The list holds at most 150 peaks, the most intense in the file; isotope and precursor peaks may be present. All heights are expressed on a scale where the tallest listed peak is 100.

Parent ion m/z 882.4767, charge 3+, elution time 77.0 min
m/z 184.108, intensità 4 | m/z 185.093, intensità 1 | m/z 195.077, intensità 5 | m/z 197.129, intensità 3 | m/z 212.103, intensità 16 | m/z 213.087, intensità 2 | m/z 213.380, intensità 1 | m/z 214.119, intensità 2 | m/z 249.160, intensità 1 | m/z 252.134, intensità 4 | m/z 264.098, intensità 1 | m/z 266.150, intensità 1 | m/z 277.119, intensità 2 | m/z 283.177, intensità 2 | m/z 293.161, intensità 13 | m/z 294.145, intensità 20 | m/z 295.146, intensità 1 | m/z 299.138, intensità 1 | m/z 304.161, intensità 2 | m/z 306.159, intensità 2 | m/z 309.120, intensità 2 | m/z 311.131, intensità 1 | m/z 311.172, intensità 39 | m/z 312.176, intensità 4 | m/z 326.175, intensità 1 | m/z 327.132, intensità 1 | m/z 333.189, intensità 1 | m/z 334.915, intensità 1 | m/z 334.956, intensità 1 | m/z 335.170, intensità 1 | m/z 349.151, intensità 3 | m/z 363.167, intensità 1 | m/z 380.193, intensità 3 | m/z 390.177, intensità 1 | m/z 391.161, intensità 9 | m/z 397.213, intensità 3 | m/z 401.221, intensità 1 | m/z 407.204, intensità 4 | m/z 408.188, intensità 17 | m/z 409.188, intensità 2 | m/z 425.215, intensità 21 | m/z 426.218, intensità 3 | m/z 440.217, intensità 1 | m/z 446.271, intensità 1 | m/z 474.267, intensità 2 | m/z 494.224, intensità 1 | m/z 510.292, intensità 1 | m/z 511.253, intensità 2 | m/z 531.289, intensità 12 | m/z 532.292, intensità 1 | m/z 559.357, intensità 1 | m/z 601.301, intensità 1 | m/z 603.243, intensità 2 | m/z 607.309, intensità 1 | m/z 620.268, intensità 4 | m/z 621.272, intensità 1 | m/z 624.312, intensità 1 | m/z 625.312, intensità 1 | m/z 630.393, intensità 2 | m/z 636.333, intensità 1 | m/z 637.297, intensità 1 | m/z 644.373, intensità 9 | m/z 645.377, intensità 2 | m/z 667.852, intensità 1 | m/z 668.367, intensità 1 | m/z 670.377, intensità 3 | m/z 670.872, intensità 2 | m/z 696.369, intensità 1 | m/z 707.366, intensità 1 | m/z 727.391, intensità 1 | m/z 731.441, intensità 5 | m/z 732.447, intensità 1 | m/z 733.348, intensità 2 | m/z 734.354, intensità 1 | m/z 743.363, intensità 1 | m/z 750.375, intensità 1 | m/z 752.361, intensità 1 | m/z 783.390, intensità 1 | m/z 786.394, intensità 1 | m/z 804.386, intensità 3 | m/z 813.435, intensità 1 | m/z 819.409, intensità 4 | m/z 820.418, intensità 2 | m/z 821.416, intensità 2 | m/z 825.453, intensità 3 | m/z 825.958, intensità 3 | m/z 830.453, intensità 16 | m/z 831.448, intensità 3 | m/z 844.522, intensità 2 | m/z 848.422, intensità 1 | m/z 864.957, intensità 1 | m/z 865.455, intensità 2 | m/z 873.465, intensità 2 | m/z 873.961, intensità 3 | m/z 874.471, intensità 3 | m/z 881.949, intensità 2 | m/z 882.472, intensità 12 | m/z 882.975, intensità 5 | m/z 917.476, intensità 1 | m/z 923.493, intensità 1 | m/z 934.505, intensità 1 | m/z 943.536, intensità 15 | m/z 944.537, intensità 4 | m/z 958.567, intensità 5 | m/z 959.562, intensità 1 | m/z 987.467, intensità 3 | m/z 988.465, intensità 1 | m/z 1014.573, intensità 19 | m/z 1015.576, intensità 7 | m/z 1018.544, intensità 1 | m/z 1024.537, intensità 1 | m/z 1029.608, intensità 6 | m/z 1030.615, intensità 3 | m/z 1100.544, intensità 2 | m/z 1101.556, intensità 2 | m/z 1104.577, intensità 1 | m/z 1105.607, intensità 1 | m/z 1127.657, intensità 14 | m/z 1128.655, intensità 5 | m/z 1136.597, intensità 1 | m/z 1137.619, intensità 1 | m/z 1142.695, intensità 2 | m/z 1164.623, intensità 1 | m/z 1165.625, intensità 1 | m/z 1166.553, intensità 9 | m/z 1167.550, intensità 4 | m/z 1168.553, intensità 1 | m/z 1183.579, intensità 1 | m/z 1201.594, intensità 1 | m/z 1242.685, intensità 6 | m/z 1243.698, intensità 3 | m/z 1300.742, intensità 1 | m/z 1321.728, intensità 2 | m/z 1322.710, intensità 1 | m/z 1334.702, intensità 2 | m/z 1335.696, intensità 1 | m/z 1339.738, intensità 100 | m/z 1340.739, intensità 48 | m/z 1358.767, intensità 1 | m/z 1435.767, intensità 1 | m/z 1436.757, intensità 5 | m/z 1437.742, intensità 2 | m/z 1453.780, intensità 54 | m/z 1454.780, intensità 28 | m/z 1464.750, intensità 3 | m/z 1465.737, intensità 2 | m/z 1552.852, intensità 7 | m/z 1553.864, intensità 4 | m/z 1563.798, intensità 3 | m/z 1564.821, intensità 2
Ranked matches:
1) IGYGPHSAGFLTSGGTLANLTALLSAR, 0.90
Modified residues: none
Formula: C118H189N33O36
Calculated monoisotopic mass: 2644.3973 Da
Matched intensity: 9%
Bonds covered: 15 of 26
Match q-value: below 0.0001
Neutral mass: 2644.408 Da
Stretches of unproven order: I1-H6, S7-A8, G9-F10, S13-G14, G15-T16, S25-R27
Peak annotations: 333.189 y3, 446.271 y4, 559.357 y5, 630.393 y6, 731.441 y7, 844.522 y8, 958.567 y9, 1029.608 y10, 1142.695 y11, 1300.742 y13, 625.312 b6, 783.390 b8, 987.467 b10, 1100.544 b11, 1201.594 b12, 601.301 b12++, 752.361 b16++, 670.377 y14-H2O++, 923.493 y19-NH3++, 607.309 b6-H2O, 1183.579 b12-H2O, 743.363 b16-H2O++, 882.472 parent+++, 670.872 y14-H2O++ iso1, 732.447 y7 iso1, 959.562 y9 iso1, 988.465 b10 iso1, 1030.615 y10 iso1, 1101.556 b11 iso1
Looks chimeric with: NPVNPDLALWLGGIER (2+), giving 212.103 b2, 304.161 y2, 311.172 b3, 425.215 b4, 474.267 y4, 531.289 y5, 637.297 b6, 644.373 y6, 750.375 b7, 821.416 b8, 830.453 y7, 943.536 y8, 1014.573 y9, 1127.657 y10, 1242.685 y11, 1339.738 y12, 1453.780 y13, 1552.852 y14

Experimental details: Sample from Maribacter sp. MAR_2009_72. Experimental condition: strain: MAR_2009_72 (DSM 29384); material: cells; medium: HaHa_100V with 0.3 g/L casamino acids; treatment: galactose; dose: 2 g/L; time: harvest at OD600 0.25. Proteolysis: trypsin. Mass spectrometer: Q Exactive HF. Fragmentation method: HCD.